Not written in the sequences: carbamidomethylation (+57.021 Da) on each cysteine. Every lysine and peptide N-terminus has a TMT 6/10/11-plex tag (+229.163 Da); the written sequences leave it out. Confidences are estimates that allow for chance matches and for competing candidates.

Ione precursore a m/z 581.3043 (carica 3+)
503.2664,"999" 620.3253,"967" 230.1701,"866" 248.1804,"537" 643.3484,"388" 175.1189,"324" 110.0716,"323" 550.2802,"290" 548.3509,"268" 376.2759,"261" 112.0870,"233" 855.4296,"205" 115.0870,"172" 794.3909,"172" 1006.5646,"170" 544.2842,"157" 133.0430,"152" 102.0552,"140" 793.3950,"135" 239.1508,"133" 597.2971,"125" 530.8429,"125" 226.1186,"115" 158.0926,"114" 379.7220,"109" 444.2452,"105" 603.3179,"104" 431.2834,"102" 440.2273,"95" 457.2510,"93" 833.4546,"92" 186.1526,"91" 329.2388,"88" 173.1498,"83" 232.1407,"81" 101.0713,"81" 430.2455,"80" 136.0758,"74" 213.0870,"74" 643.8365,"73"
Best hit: GTDVREPDVSPQGR [high, 99%]
Mods: only the fixed ones; Precursor error: -2.7 ppm; Order not shown by the fragments: G1-D3, V4-R5, P7-D8, P11-Q12
Identified fragments:
| m/z | ion |
|---|---|
| 101.0713 | Q immonium |
| 102.0552 | E immonium |
| 112.0870 | R-NH3 immonium |
| 158.0926 | y1-NH3+ |
| 175.1189 | y1+ |
| 213.0870 | int PD |
| 226.1186 | int PQ |
| 230.1701 | whole tag |
| 232.1407 | y2+ |
| 379.7220 | b5++ |
| 440.2273 | y4-NH3+ |
| 444.2452 | b6++ |
| 457.2510 | y4+ |
| 503.2664 | b3+ |
| 544.2842 | y5+ |
| 550.2802 | b8++ |
| 620.3253 | y11++ |
| 643.3484 | y6+ |
| 855.4296 | y8+ |

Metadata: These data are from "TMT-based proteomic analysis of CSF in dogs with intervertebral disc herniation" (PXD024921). Organism of origin: Canis lupus familiaris. Digestion of the proteins employed trypsin. Source instrument: Q Exactive Plus.